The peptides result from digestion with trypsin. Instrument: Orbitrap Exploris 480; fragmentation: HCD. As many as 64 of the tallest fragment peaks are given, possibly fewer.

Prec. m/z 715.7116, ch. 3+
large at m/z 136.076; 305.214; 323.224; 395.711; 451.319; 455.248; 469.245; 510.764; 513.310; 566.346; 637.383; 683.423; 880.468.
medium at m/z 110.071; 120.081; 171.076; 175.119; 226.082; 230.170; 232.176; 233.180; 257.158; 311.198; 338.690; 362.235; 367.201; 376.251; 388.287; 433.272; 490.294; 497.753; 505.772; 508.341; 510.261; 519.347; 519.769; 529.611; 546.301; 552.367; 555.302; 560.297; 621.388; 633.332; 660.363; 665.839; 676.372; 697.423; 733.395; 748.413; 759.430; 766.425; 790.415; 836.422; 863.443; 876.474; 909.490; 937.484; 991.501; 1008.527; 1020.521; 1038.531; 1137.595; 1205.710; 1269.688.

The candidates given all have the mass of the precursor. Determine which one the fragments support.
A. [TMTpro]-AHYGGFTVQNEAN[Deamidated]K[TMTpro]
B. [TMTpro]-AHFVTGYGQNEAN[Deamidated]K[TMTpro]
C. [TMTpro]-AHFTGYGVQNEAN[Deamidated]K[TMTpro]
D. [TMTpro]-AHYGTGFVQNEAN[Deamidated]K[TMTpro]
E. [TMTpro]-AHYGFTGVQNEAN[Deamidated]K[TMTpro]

A

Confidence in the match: 0.99
Peak identities: H immonium (110.071), F immonium (120.081), Y immonium (136.076), b2++ (257.158), cleaved tag (305.214), b3++ (338.690), b4++ (367.201), b1 (376.251), b5++ (395.711), y1 (451.319), b6++ (469.245), b7-H2O++ (510.764), b2 (513.310), b7++ (519.769), b8-H2O++ (560.297), y2 (566.346), b9++ (633.332), y3 (637.383), b3 (676.372), b4 (733.395), y4-H2O (748.413), y4 (766.425), b5 (790.415), y5-NH3 (863.443), y5 (880.468), a6 (909.490), b6 (937.484), y6-NH3 (991.501), y6 (1008.527), b7-H2O (1020.521), b7 (1038.531), b8 (1137.595)